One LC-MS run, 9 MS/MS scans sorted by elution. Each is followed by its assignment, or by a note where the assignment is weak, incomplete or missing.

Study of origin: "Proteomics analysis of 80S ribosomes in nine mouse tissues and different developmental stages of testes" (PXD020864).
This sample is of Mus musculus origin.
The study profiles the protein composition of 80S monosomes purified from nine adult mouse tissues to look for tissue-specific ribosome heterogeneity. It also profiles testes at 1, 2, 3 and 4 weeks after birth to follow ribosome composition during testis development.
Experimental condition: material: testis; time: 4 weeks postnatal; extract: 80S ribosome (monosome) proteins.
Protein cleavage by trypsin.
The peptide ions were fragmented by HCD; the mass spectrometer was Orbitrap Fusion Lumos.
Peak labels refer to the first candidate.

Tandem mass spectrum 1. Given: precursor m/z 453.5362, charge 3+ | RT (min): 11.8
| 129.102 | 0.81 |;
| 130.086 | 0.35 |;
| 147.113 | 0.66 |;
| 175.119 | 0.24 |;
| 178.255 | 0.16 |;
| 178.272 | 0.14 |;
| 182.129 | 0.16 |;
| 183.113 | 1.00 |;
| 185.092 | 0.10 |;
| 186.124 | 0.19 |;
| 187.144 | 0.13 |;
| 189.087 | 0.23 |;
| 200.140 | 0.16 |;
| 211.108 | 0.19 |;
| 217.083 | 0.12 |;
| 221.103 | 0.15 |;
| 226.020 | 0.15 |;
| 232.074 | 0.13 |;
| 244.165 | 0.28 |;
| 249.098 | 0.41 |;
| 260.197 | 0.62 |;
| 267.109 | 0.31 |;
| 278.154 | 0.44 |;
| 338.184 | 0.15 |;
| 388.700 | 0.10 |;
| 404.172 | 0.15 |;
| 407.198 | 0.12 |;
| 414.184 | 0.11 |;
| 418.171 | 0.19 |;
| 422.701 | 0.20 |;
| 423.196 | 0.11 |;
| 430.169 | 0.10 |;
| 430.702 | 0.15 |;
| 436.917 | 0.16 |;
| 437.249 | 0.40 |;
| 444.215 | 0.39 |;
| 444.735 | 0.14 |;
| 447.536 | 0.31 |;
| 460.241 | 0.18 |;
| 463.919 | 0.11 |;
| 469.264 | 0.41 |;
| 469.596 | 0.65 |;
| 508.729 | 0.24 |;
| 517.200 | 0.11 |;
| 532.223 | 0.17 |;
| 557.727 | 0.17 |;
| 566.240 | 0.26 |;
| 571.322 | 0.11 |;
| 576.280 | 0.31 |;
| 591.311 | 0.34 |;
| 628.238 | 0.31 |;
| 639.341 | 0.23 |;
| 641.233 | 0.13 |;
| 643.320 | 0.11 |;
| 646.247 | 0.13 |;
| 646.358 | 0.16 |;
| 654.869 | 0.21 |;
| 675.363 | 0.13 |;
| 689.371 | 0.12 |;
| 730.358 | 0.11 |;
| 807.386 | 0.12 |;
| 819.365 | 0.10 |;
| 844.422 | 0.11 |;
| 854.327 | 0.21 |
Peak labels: 147.113: y1 +K; 278.154: y2 +M; 407.198: y3 +E; 643.320: y5 +HV; 730.358: y6 +S; 422.701: y7^2 +N; 508.729: y9^2 +GD; 566.240: y10^2 +D; 129.102: y1-18; 130.086: y1-17; 557.727: y10-17^2; 211.108: b2-17; 418.171: b8-18^2; 532.223: b10-18^2; 200.140: a2; 447.536: p-18^3
Ranked matches:
  QVDGDNSHVEMK (0.95)
Monoisotopic mass: 1357.5932 Da; Error: -4.7 ppm; Cleavages seen: 8 of 11; Organism: Mus musculus; Observed mass: 1357.587 Da

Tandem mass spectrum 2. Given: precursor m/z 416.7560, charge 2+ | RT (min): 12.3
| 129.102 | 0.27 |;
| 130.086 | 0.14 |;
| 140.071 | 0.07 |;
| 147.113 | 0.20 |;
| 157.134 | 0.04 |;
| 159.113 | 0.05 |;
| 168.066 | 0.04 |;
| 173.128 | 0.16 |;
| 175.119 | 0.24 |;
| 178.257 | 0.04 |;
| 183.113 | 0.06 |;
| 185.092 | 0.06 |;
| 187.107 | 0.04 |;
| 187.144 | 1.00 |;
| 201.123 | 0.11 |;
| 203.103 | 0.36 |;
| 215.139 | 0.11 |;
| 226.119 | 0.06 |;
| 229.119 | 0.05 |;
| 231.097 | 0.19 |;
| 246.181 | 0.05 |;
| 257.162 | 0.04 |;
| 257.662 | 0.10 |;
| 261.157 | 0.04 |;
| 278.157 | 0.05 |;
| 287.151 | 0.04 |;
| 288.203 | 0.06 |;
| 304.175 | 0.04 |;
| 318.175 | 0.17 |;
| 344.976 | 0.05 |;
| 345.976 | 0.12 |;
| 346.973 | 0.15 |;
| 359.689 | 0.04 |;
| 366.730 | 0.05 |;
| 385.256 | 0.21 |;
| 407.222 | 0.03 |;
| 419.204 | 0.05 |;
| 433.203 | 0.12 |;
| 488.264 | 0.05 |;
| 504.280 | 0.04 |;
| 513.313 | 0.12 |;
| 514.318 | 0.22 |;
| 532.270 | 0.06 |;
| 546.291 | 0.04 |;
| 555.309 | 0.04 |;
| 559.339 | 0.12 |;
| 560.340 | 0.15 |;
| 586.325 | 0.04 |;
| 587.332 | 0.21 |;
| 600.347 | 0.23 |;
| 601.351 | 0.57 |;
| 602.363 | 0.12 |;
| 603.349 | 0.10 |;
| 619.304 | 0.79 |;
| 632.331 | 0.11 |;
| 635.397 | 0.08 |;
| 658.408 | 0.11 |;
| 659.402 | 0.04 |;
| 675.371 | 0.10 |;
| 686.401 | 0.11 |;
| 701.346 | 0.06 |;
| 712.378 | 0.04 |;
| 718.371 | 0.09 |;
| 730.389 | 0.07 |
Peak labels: 147.113: y1 +K; 246.181: y2 +V; 304.175: b2 +FR; 488.264: b4 +PS; 587.332: b5 +V; 686.401: b6 +V; 129.102: y1-18; 130.086: y1-17; 287.151: b2-17; 559.339: a5; 658.408: a6
Ranked matches:
  FRPSVVK (0.55)
Observed mass: 831.497 Da

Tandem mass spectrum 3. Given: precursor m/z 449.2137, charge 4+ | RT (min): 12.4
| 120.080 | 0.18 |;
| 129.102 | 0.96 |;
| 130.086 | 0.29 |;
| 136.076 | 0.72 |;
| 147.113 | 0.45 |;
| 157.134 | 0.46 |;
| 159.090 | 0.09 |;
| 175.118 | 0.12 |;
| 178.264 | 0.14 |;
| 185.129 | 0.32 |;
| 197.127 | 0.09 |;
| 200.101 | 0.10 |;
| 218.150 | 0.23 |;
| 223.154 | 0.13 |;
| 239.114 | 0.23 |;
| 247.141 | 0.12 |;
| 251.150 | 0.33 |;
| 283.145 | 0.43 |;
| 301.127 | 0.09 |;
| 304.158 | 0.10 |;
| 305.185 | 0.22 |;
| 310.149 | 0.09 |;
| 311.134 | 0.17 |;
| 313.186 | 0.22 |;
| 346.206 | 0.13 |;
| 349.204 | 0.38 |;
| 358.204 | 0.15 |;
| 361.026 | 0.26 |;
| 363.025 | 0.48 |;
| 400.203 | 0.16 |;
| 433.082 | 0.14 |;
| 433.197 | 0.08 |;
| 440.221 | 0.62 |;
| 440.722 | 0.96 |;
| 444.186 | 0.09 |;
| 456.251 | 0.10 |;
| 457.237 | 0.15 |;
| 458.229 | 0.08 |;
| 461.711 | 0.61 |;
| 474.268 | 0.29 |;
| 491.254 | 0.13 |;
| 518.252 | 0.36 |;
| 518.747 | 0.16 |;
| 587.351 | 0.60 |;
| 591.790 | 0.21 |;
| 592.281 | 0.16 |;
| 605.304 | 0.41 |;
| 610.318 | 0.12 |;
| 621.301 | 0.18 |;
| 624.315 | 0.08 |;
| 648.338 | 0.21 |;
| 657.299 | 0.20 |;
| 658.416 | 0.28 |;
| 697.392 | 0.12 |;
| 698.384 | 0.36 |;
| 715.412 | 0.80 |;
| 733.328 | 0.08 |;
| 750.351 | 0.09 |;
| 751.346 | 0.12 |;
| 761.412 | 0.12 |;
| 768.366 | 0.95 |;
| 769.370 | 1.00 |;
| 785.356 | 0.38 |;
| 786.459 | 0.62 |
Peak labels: nothing assigned
Ranked matches: unidentified
Observed mass: 1792.826 Da

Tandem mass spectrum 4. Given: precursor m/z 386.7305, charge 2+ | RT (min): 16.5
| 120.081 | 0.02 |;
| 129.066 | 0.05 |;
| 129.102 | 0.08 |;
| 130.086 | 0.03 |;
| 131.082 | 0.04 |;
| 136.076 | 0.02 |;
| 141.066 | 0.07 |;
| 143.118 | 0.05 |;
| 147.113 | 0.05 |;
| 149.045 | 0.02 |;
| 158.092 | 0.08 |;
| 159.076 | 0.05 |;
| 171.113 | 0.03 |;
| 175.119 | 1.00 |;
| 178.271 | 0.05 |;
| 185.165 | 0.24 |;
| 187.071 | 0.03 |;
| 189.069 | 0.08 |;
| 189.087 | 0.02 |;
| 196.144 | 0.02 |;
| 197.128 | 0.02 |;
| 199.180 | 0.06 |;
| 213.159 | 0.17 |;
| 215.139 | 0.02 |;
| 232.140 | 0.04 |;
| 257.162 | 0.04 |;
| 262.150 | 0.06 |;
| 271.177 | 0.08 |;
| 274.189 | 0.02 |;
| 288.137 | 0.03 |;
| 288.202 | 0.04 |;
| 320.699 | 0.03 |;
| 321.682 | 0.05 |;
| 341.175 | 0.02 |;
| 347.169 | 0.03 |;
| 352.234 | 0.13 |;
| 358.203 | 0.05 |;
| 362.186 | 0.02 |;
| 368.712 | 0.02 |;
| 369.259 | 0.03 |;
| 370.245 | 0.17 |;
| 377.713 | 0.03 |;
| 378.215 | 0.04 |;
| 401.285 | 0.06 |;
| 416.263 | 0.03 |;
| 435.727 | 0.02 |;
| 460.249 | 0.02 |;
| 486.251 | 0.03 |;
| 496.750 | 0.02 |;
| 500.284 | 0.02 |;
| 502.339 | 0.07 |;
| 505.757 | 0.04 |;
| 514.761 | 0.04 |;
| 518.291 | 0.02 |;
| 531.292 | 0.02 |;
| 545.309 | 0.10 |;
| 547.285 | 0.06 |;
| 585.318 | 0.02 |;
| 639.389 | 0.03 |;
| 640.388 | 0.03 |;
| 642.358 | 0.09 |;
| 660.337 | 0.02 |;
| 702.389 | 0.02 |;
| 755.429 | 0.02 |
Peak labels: nothing assigned
Ranked matches: not identified
Observed mass: 771.446 Da

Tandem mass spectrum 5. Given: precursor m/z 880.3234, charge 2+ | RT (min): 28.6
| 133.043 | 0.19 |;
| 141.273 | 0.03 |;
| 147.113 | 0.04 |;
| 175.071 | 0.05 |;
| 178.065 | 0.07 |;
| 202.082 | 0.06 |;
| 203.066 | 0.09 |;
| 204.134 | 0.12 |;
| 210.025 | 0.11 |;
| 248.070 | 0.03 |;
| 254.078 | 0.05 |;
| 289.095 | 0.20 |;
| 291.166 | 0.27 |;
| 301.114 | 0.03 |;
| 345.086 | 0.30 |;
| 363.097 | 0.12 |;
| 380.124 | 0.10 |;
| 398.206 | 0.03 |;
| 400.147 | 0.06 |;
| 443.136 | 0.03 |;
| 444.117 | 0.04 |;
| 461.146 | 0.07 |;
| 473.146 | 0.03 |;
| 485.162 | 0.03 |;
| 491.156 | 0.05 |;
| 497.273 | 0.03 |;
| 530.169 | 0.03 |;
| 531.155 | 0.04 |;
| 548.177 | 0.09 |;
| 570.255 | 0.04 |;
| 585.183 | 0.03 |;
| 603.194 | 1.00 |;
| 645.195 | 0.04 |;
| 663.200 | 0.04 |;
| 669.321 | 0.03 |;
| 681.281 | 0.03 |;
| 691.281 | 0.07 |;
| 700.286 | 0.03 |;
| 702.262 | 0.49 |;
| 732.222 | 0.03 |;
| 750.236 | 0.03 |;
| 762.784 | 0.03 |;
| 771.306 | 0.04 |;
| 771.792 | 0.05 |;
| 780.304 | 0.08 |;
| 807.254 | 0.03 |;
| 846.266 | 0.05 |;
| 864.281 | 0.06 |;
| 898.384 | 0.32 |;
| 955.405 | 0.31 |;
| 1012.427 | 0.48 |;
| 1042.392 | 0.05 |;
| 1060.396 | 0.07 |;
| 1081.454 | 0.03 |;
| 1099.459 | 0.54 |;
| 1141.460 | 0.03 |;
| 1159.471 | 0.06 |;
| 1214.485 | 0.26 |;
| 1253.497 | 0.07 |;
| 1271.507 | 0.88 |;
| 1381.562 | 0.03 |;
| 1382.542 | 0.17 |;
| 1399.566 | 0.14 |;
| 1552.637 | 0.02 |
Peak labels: nothing assigned
Ranked matches: unidentified
Observed mass: 1758.632 Da

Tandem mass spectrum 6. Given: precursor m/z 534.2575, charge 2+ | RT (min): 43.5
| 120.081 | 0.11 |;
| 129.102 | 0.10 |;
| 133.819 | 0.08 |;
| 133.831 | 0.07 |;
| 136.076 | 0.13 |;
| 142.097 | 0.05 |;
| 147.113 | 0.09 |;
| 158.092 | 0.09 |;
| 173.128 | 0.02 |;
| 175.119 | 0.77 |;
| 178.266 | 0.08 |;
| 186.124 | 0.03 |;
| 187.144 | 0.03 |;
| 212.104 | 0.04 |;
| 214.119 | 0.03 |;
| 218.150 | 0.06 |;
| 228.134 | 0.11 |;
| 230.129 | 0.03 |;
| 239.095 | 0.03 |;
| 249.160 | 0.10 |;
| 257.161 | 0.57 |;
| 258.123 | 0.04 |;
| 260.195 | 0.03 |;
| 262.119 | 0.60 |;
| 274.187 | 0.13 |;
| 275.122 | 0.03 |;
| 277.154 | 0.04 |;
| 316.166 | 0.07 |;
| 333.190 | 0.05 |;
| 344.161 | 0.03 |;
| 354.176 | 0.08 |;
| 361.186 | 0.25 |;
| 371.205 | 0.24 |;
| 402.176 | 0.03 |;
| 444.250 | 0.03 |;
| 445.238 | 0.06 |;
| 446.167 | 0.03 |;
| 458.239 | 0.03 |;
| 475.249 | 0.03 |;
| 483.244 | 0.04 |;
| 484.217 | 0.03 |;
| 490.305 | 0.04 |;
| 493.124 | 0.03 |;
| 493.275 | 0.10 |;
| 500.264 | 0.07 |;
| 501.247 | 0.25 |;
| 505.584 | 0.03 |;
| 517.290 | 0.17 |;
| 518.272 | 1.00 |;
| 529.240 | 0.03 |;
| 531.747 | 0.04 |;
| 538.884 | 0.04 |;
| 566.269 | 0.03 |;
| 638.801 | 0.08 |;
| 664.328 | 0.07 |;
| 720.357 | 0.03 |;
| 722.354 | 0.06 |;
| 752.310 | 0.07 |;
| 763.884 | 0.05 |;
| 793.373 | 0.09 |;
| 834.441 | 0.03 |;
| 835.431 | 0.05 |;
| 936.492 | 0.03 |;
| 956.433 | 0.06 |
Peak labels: nothing assigned
Ranked matches: not identified
Observed mass: 1066.500 Da

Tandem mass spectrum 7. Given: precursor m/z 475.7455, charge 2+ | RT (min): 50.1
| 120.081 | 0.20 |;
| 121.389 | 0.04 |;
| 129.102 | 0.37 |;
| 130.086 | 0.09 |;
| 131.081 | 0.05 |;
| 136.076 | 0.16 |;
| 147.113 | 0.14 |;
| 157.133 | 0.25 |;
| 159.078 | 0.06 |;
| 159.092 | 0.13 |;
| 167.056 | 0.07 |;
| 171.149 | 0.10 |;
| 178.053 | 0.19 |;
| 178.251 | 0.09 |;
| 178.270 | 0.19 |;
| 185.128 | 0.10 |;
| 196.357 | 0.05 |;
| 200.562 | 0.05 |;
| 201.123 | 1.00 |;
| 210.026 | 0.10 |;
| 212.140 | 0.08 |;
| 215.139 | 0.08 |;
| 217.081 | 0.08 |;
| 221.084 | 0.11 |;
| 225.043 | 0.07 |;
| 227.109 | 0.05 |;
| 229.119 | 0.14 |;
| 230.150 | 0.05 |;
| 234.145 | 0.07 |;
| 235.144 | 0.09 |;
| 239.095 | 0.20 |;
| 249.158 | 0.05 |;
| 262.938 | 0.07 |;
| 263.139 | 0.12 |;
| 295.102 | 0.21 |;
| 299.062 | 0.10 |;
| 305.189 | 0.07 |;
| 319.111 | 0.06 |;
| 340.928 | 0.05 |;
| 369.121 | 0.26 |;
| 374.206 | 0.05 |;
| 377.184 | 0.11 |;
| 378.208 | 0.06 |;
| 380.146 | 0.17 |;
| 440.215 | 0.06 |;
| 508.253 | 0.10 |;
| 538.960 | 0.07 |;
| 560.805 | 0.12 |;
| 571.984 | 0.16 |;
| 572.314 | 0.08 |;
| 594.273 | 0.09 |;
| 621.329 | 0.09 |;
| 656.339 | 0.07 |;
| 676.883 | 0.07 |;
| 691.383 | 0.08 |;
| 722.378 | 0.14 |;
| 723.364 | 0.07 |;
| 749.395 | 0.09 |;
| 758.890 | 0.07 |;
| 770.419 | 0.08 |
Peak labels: nothing assigned
Ranked matches: no reliable match
Observed mass: 949.476 Da

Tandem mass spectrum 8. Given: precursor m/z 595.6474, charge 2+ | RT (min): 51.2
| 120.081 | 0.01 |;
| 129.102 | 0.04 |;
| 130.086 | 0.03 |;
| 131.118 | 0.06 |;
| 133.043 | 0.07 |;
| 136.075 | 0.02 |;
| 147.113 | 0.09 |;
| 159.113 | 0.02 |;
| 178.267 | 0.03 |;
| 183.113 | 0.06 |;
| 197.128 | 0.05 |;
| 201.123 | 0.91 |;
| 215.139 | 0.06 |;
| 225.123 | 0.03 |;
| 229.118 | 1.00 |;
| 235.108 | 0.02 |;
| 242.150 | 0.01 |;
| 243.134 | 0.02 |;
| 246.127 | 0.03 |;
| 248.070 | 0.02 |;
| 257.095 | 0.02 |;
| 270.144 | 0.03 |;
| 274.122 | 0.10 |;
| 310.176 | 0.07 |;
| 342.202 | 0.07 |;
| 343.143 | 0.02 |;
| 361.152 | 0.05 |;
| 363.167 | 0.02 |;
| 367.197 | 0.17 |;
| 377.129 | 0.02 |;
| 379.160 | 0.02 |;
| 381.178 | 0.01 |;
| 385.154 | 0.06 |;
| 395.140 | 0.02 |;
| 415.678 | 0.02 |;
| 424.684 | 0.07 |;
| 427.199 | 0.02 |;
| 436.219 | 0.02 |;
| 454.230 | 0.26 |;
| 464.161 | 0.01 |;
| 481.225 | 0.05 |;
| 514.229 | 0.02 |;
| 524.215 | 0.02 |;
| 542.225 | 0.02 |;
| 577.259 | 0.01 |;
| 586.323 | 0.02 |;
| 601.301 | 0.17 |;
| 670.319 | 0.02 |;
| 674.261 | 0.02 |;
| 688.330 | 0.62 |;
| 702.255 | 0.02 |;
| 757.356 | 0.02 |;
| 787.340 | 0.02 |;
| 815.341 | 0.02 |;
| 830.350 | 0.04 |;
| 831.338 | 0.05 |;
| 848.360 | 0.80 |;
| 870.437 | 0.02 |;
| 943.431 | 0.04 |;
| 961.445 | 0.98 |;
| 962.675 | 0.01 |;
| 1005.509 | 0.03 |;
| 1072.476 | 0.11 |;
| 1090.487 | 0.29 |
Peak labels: nothing assigned
Ranked matches: unknown
Observed mass: 1189.280 Da
Seems to contain ions of: VELC(cam)SFSGYK/2 at m/z 595.28, with 147.113: y1; 229.118: b2; 310.176: y2; 342.202: b3; 367.197: y3; 454.230: y4; 601.301: y5; 688.330: y6; 848.360: y7; 961.445: y8; 1090.487: y9

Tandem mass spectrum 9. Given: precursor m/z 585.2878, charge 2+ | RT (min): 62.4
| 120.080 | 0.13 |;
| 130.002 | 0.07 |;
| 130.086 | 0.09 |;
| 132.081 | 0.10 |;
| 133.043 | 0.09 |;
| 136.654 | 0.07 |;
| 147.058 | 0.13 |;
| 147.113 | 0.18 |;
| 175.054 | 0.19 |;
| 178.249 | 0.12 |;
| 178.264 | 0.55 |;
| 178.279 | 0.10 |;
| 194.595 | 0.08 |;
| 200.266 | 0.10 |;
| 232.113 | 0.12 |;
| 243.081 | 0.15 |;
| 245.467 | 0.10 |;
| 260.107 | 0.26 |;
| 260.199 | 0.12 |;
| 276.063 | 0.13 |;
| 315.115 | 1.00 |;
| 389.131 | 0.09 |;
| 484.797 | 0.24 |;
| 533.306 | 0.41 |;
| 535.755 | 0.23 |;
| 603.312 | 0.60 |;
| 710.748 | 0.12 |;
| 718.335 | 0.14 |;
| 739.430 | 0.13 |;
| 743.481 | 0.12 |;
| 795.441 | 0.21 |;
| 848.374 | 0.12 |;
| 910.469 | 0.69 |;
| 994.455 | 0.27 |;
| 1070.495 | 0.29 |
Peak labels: nothing assigned
Ranked matches: none found
Observed mass: 1168.561 Da